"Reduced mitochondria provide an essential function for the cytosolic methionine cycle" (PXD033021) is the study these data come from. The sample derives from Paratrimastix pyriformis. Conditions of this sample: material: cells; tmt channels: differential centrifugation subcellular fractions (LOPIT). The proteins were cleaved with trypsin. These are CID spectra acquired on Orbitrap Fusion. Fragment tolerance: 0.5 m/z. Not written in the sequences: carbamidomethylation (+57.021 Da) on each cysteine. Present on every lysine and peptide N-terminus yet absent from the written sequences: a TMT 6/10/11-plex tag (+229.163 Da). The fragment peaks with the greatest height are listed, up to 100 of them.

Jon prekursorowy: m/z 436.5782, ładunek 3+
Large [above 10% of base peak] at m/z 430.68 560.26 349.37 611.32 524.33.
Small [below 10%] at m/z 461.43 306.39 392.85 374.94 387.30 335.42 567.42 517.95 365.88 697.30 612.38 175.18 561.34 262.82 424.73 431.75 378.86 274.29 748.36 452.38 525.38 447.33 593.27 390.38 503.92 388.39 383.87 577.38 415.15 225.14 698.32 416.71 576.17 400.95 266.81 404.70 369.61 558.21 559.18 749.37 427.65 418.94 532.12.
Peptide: CAVHSHIVR - 0.99
Mods: only the fixed ones
Molecular formula: C53[13C]4H95N18[15N]O14S
Mass error: -0.3 ppm
Share of listed intensity explained: 83%
Bond coverage: 7 of 8
Protein: peptidylprolyl isomerase (PAPYR_3419, A0ABQ8UMI2)
Location: 827-835
Protein's organism: Paratrimastix pyriformis
Termini: one end was not made by the enzyme
Residues the ladder does not order: A2-V3
Matched peaks: 175.18 -> y1, 262.82 -> y4^2+, 274.29 -> y2, 306.39 -> y5^2+, 349.37 -> b4^2+, 374.94 -> y6^2+, 387.30 -> y3, 388.39 -> y3 isotope, 390.38 -> b1, 392.85 -> b5^2+, 430.68 -> p-H2O^3+, 461.43 -> b6^2+ or b2, 517.95 -> b7^2+, 524.33 -> y4, 525.38 -> y4 isotope, 560.26 -> b3, 561.34 -> b3 isotope, 567.42 -> b8^2+, 611.32 -> y5, 612.38 -> y5 isotope, 697.30 -> b4, 698.32 -> b4 isotope, 748.36 -> y6, 749.37 -> y6 isotope